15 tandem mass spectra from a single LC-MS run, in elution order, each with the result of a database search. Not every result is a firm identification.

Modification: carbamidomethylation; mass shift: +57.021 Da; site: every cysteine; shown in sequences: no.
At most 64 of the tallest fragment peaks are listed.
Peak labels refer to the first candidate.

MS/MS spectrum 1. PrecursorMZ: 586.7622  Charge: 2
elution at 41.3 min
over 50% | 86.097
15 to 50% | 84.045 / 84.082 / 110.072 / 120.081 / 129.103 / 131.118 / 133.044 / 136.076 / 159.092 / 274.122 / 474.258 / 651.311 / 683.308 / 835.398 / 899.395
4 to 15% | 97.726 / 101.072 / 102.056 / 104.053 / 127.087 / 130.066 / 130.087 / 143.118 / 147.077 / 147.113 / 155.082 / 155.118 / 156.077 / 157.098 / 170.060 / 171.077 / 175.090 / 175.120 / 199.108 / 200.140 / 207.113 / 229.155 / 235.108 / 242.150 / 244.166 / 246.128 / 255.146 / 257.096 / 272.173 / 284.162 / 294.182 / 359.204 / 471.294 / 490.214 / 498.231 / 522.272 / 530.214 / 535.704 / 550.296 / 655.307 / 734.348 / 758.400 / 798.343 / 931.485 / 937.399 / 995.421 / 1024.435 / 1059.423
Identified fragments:
y1: 175.120
y2: 272.173
y3: 359.204
y4: 522.272
y5: 651.311
y6: 798.343
y7: 899.395
y8: 1059.423
y8++: 530.214
b2: 274.122
y2-NH3: 255.146
y6-CH4SO: 734.348
y7-CH4SO: 835.398
y8-CH4SO: 995.421
a2: 246.128
imm E-H2O: 84.045
imm L/I: 86.097
imm E: 102.056
imm M: 104.053
imm C(cam): 133.044
imm Y: 136.076
Interpretation: ICTM[Oxidation]EYSPR (0.99)
Monoisotopic mass: 1171.5002 Da
Mass error: +8.2 ppm
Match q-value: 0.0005
Order not shown by the fragments: none

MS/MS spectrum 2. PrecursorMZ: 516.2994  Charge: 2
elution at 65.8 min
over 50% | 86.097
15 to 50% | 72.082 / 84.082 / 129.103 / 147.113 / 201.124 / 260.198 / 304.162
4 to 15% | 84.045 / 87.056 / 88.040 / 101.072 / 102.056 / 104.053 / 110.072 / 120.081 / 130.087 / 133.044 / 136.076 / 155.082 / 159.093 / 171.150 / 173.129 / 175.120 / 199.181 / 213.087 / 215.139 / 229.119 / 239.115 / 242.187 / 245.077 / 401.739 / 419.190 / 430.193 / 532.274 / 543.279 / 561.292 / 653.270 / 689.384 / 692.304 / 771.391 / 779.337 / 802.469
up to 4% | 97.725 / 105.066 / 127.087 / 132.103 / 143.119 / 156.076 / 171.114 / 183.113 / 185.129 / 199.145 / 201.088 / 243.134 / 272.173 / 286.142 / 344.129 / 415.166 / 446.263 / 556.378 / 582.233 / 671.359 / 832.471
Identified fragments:
y1: 147.113
y2: 260.198
y4: 446.263
y5: 561.292
y6: 689.384
y7: 802.469
y7++: 401.739
b2: 229.119
b7: 771.391
y1-H2O: 129.103
y1-NH3: 130.087
y2-H2O: 242.187
y5-H2O: 543.279
a1: 88.040
a2: 201.124
int(KDAD): 430.193
imm K-NH3: 84.082
imm L/I: 86.097
Interpretation: DLLKDADLK as its M+1 isotope (0.99)
Monoisotopic mass: 1029.5706 Da
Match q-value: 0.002
Protein match: Protein DEK (NEMVEDRAFT_v1g48067, A7SFQ3)
Residues: 27-35
Species: Nematostella vectensis
Order not shown by the fragments: D1-L2, A6-D7

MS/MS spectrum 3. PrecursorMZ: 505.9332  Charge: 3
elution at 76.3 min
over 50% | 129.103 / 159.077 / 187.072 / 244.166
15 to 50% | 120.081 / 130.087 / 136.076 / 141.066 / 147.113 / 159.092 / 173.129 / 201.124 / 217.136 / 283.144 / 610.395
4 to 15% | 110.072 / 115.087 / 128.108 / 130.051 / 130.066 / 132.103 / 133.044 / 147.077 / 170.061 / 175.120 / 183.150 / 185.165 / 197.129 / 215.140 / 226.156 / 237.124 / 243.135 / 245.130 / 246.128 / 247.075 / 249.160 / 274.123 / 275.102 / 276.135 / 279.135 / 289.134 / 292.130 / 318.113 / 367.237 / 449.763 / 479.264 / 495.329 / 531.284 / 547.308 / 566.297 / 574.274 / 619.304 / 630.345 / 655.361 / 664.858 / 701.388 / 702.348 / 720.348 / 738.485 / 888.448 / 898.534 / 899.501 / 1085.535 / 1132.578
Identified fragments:
y1: 147.113
y2: 244.166
y6: 610.395
y7: 738.485
y8++: 449.763
y12++: 664.858
b2: 187.072
y1-H2O: 129.103
y1-NH3: 130.087
y2-H2O: 226.156
a2: 159.077
int(ADM): 318.113
int(PGIV): 367.237
imm C(cam): 133.044
Interpretation: DAADMICKPGIVPK as its M+1 isotope (0.90)
Monoisotopic mass: 1513.7633 Da
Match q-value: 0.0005
Protein match: Uncharacterized protein (NEMVEDRAFT_v1g222091, A7T479)
Residues: 56-69
Species: Nematostella vectensis
Order not shown by the fragments: D1-A2, A3-I6, P9-V12

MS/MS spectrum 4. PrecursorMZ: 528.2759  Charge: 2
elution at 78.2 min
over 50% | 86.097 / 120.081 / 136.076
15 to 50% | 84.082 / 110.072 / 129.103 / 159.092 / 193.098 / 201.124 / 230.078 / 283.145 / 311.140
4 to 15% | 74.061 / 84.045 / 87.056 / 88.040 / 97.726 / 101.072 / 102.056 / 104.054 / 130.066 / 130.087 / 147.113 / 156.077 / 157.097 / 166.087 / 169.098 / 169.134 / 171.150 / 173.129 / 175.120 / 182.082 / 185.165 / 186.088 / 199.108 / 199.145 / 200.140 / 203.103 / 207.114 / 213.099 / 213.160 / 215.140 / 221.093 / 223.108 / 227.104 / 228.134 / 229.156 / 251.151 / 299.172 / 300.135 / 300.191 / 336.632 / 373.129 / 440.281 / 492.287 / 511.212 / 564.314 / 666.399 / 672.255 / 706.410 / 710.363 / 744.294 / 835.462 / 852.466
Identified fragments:
y1: 147.113
y4: 492.287
y6: 706.410
y7: 835.462
b2: 221.093
y1-H2O: 129.103
y1-NH3: 130.087
a2: 193.098
imm T: 74.061
imm E-H2O: 84.045
imm K-NH3: 84.082
imm L/I: 86.097
imm E: 102.056
imm F: 120.081
imm Y: 136.076
Interpretation: GYELTPTFK (0.50) or none of these (0.50)

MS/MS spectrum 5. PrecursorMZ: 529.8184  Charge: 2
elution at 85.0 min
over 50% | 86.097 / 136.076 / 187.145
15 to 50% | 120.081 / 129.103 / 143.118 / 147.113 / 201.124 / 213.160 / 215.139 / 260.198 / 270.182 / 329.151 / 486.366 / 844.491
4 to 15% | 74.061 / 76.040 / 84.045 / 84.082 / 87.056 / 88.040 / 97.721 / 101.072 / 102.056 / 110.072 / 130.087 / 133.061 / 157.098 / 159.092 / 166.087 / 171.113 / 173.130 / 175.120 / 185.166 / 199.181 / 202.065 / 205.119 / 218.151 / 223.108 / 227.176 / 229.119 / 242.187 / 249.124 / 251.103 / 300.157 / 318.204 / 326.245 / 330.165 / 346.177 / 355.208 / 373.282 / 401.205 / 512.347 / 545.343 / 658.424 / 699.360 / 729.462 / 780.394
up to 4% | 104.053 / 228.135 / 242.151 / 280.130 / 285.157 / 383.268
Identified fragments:
y1: 175.120
y5: 545.343
y6: 658.424
y7: 729.462
y8: 844.491
b2: 215.139
b3: 330.165
b4: 401.205
a1: 74.061
a2: 187.145
int(GVI): 270.182
int(IDA): 300.157
imm L/I: 86.097
imm D: 88.040
Interpretation: TIDAITGVIR (0.70) or none of these (0.30)

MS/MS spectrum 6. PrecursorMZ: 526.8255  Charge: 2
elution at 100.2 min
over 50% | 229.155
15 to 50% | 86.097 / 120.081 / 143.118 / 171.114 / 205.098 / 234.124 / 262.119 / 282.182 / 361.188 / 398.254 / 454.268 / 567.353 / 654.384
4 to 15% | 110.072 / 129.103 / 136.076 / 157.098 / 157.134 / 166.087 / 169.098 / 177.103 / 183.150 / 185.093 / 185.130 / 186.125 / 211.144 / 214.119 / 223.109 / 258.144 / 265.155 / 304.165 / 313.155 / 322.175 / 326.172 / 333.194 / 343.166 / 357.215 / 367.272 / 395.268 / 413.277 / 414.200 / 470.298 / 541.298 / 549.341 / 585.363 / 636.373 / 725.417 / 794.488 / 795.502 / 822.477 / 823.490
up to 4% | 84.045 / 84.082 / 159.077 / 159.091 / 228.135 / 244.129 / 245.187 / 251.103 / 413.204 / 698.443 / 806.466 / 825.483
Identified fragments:
y2: 229.155
y5: 585.363
y6: 698.443
y7: 795.502
y7++: 398.254
b2: 171.114
b3: 258.144
y2-H2O: 211.144
y5-H2O: 567.353
a2: 143.118
int(PLD): 326.172
int(LDK): 357.215
int(SPLD): 413.204
int(PLDK): 454.268
int(LDKI): 470.298
imm K-NH3: 84.082
imm L/I: 86.097
Interpretation: VASPLDKIPL (0.99)
Monoisotopic mass: 1051.6277 Da
Mass error: +8.3 ppm
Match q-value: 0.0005
Protein match: Glucosidase II subunit alpha (NEMVEDRAFT_v1g238696, A7RJ81)
Residues: 734-743
Species: Nematostella vectensis
Order not shown by the fragments: V1-A2, D6-I8, P9-L10

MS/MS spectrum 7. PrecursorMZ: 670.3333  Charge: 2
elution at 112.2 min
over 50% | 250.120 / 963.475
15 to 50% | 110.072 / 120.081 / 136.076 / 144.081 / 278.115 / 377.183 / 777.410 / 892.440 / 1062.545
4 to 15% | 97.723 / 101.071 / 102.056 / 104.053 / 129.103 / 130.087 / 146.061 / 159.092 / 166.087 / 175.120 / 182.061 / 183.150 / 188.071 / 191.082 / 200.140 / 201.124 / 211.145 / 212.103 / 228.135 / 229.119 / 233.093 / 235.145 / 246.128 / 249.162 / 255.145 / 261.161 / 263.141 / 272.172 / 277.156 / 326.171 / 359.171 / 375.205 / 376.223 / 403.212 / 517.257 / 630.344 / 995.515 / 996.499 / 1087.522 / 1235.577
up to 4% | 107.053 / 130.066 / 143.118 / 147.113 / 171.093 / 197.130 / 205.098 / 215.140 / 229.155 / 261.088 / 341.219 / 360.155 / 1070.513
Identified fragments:
y1: 175.120
y2: 272.172
y3: 403.212
y4: 517.257
y5: 630.344
y6: 777.410
y7: 892.440
y8: 963.475
y9: 1062.545
b2: 278.115
b3: 377.183
y2-NH3: 255.145
b2-NH3: 261.088
b3-H2O: 359.171
b3-NH3: 360.155
a2: 250.120
int(LN-CO): 200.140
int(LN): 228.135
int(YV-CO): 235.145
int(FL): 261.161
int(YV): 263.141
int(FLN): 375.205
imm M: 104.053
imm F: 120.081
imm Y: 136.076
Interpretation: NYVADFLNMPR (0.99)
Monoisotopic mass: 1338.6391 Da
Mass error: +9.7 ppm
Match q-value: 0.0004
Protein match: NADH dehydrogenase [ubiquinone] flavoprotein 2, mitochondrial (NEMVEDRAFT_v1g90754, A7RRK0)
Residues: 76-86
Species: Nematostella vectensis
Order not shown by the fragments: N1-Y2

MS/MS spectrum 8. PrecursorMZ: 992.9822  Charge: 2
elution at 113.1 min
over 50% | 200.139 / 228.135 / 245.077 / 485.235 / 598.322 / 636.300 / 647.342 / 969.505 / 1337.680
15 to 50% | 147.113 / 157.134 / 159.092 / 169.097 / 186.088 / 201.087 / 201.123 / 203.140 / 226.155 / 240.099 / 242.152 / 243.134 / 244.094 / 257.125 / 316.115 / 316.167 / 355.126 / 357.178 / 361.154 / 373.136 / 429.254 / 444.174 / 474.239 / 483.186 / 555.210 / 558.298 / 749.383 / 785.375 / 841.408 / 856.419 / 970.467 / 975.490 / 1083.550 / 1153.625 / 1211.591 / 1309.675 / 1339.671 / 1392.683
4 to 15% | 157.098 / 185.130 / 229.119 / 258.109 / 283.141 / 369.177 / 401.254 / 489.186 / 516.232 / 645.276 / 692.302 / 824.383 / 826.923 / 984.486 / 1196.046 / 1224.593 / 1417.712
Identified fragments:
y2: 203.140
b2: 228.135
b3: 357.178
b4: 485.235
b5: 598.322
b7: 841.408
b8: 970.467
b9: 1083.550
b10: 1211.591
b11: 1339.671
y2-H2O: 185.130
b7-NH3: 824.383
a2: 200.139
int(DEA): 316.115
int(NEE-H2O): 355.126
int(NEE): 373.136
int(QDEA): 444.174
Interpretation: NIEQLNEELQQQDEAIA (0.99)
Monoisotopic mass: 1983.9385 Da
Mass error: +5.7 ppm
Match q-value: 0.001
Protein match: Myosin motor domain-containing protein (NEMVEDRAFT_v1g60683, A7RUF8)
Residues: 256-272
Species: Nematostella vectensis
Order not shown by the fragments: N1-I2, N6-E7, Q12-A15, I16-A17

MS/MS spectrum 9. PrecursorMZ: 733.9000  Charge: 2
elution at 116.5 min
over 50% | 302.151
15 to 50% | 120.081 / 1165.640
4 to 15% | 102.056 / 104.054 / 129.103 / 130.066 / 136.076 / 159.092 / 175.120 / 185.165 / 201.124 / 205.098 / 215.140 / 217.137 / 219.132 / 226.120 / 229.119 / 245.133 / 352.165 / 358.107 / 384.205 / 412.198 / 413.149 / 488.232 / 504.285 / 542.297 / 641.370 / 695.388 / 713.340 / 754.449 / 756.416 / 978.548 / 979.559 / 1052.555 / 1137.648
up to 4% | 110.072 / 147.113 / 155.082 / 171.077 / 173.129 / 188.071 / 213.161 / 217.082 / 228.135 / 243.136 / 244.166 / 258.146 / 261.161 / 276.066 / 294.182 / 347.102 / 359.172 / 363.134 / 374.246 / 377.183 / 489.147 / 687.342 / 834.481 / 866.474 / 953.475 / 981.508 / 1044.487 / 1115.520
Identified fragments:
y1: 205.098
y2: 302.151
y3: 488.232
y6: 713.340
b2: 213.161
b7: 641.370
b8: 754.449
b11: 979.559
b12: 1165.640
b9-NH3: 834.481
a2: 185.165
a12: 1137.648
int(PG): 155.082
int(PGA): 226.120
int(IGG): 228.135
int(PGAW): 412.198
imm W: 159.092
Interpretation: VIGGKDAIPGAWPW (0.85) or none of these (0.15)
Monoisotopic mass: 1465.7718 Da
Mass error: +9.3 ppm
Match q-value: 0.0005
Order not shown by the fragments: V1-I2, G3-A7, P9-A11

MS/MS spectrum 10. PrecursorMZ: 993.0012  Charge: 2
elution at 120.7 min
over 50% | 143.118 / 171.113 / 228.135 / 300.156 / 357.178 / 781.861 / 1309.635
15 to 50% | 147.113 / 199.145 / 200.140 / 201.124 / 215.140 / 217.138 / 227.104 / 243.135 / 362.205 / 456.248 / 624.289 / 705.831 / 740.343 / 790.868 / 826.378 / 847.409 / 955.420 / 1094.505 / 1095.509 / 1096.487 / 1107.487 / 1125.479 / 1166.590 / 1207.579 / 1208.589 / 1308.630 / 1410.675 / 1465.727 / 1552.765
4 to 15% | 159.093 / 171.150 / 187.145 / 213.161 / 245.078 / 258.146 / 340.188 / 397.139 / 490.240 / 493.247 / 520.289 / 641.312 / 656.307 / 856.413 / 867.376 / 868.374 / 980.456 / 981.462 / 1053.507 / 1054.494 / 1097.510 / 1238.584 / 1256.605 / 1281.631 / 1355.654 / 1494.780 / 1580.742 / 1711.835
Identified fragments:
b2: 228.135
b3: 357.178
b4: 456.248
b9: 1053.507
b10: 1166.590
b11: 1281.631
b11++: 641.312
b12: 1410.675
b12++: 705.831
b15: 1711.835
b15++: 856.413
b13-H2O++: 740.343
b14-H2O: 1580.742
b14-H2O++: 790.868
b15-H2O++: 847.409
a2: 200.140
Interpretation: NLEVPEHSFLDESTLVVG (0.75) or none of these (0.25)

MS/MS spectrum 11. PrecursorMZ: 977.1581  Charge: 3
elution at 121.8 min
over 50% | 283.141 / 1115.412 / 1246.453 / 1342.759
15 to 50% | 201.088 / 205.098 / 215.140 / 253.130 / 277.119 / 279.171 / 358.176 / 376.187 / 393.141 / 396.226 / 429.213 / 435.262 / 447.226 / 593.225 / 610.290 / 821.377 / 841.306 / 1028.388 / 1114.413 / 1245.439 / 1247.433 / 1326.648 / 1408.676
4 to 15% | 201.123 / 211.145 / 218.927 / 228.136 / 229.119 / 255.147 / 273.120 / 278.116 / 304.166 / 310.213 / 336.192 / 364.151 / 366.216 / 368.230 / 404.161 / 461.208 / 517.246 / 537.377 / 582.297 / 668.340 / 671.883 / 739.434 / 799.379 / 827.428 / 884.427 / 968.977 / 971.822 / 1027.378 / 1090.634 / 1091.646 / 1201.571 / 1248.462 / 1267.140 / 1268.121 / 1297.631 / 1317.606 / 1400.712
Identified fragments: -
Interpretation: unidentified

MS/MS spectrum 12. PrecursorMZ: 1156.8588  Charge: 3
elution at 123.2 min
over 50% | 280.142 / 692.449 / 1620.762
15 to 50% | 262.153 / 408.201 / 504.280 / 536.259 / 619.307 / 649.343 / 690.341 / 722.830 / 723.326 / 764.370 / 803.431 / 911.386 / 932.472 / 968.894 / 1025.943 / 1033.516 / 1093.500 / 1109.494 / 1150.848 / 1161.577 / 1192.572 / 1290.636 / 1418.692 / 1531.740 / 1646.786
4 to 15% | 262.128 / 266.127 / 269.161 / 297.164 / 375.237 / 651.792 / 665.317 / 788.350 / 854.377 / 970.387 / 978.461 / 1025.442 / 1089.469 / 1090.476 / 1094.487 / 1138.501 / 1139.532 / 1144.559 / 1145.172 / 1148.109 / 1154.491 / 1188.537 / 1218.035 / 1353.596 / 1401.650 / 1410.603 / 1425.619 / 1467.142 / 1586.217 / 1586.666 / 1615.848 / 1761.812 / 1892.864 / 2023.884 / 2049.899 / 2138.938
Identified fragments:
y2: 262.153
y3: 375.237
y4: 504.280
y5: 619.307
y6: 690.341
y7: 803.431
y8: 932.472
y9: 1033.516
y10: 1161.577
y11: 1290.636
y12: 1418.692
y14: 1646.786
y15: 1761.812
y16: 1892.864
y17: 2023.884
y18: 2138.938
y19++: 1138.501
b3: 280.142
b4: 408.201
b5: 536.259
b6: 649.343
b7: 764.370
b9: 978.461
b10: 1093.500
b11: 1192.572
b12++: 665.317
b13++: 722.830
b14++: 788.350
b16++: 911.386
b17++: 968.894
b18: 2049.899
b18++: 1025.442
b19++: 1089.469
b21++: 1218.035
y10-NH3: 1144.559
y12-NH3: 1401.650
y27-NH3++: 1586.217
b3-H2O: 262.128
p-NH3+++: 1150.848
int(HQ): 266.127
b13++ isotope: 723.326
b18++ isotope: 1025.943
Interpretation: AAHQQLDVDDVHDMMDDIQEQTELADEISR as its M+1 isotope (0.99)
Monoisotopic mass: 3466.5253 Da
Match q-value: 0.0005
Protein match: Charged multivesicular body protein 4b (NEMVEDRAFT_v1g239385, A7RMK0)
Residues: 111-140
Species: Nematostella vectensis
Order not shown by the fragments: A1-H3, V8-D9, S29-R30

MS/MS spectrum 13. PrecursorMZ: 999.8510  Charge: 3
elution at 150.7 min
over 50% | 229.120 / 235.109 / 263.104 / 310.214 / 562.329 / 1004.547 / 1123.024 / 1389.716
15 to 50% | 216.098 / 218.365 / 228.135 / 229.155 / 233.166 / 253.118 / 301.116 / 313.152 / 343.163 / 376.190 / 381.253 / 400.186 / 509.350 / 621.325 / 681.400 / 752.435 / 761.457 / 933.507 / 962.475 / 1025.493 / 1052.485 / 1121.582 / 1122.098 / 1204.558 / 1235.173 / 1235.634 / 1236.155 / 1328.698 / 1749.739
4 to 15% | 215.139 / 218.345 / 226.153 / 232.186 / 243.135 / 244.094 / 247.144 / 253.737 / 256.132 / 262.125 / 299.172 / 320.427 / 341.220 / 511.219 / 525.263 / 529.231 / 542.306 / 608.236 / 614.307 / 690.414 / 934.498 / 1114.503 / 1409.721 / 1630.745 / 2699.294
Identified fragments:
y2: 253.118
y5: 562.329
y6: 690.414
y7: 761.457
y9: 933.507
y10: 1004.547
y13: 1409.721
y20++: 1121.582
y23++: 1235.173
b2: 229.120
b3: 343.163
b4: 400.186
b5: 529.231
y2-H2O: 235.109
b5-H2O: 511.219
int(GGI): 228.135
int(GEG): 244.094
int(NGE): 301.116
int(PVI): 310.214
int(PVIA): 381.253
Interpretation: DINGEGGIFTLDDLKEYIAGDAKPVIAY (0.90)
Monoisotopic mass: 2996.5019 Da
Mass error: +9.8 ppm
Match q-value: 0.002
Protein match: Gamma-glutamyltransferase (NEMVEDRAFT_v1g100407, A7S179)
Residues: 233-260
Species: Nematostella vectensis
Order not shown by the fragments: D1-I2, G6-I8, F9-K15, E16-I18, G20-D21, P24-I26, A27-Y28

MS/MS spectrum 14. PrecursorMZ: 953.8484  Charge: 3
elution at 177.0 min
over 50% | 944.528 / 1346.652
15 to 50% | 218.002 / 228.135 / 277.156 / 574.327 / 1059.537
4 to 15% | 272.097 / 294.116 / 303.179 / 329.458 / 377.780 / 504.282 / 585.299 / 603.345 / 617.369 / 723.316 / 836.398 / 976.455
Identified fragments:
y2: 303.179
y5: 574.327
y10: 1059.537
y13: 1346.652
b2: 277.156
b4: 504.282
b5: 617.369
b8: 944.528
int(VQ): 228.135
Interpretation: IYVQIVEVVENLIDTADPTTAASLQR as its M+1 isotope (0.70) or IYVQIVEVVEN[Deamidated]LIDTADPTTAASLQR (0.20)
Protein match: Microtubule-actin cross-linking factor 1 (NEMVEDRAFT_v1g189121, A7SF35)
Residues: 555-580
Species: Nematostella vectensis

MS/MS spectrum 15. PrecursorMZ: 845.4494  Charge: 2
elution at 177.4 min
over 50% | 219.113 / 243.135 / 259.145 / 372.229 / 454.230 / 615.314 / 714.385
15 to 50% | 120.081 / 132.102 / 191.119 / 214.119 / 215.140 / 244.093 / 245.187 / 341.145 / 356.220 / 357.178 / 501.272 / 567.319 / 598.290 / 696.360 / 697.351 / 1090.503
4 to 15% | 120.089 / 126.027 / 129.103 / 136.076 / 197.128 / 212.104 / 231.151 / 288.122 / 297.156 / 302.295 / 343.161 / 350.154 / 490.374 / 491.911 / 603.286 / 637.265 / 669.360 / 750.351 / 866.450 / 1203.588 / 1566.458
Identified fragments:
y1: 132.102
y2: 245.187
b2: 219.113
b3: 350.154
b6: 637.265
b7: 750.351
y3-H2O: 356.220
a2: 191.119
int(TAD): 288.122
int(PNE): 341.145
int(NEL): 357.178
int(LPNE): 454.230
int(PNELIE): 696.360
imm F: 120.081
Interpretation: AFMTADLPNELIELL (0.99)
Monoisotopic mass: 1688.8695 Da
Mass error: +8.7 ppm
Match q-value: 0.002
Protein match: Clathrin heavy chain (NEMVEDRAFT_v1g163153, A7RVC0)
Residues: 995-1009
Species: Nematostella vectensis
Order not shown by the fragments: A1-F2, T4-D6, P8-E13

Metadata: Organism of origin: Nematostella vectensis. Sample details: material: whole polyps (3 females pooled); strain: North Carolina population; treatment: control (20 °C, normal conditions). Protein cleavage by trypsin. For these measurements the instrument was Q Exactive and fragmentation was done by HCD.